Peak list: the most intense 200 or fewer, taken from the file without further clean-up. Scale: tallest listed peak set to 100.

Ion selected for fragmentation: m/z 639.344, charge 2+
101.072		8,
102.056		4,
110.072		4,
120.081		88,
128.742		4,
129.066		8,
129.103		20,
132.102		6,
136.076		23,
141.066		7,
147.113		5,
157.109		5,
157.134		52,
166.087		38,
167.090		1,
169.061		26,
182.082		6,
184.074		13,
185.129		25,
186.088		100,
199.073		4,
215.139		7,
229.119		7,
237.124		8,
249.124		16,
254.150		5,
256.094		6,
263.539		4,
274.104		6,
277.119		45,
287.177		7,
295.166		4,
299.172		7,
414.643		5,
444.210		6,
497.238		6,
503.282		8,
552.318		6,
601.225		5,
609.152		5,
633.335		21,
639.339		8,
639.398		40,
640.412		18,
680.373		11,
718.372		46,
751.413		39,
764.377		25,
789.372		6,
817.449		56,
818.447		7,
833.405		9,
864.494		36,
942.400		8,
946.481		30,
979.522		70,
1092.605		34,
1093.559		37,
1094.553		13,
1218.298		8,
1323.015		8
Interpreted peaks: 182.082 y1 +Y, 295.166 y2 +L, 552.318 y4 +RT, 680.373 y5 +Q, 751.413 y6 +A, 864.494 y7 +L, 979.522 y8 +D, 1092.605 y9 +L, 186.088 b2 +GQ, 299.172 b3 +L, 169.061 b2-NH3, 101.072 immonium Q, 136.076 immonium Y
Plausible peptides:
#1 GQLDLAQRTLY - 0.99
Formula: C56H92N16O18; Theoretical neutral mass: 1276.6776 Da; Share of listed intensity explained: 32%; Neutral mass: 1276.673 Da; Order taken from the database: G1-Q2, R8-T9

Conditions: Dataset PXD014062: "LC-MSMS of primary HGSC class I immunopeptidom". Origin (species): Homo sapiens. Experimental condition: material: ovarian tumor tissue; clinical group: high-grade serous ovarian carcinoma; extract: MHC class I immunoprecipitated peptides (W6/32). Data were acquired on peptides that had not been treated with a protease. The mass spectrometer used for acquisition was Q Exactive HF.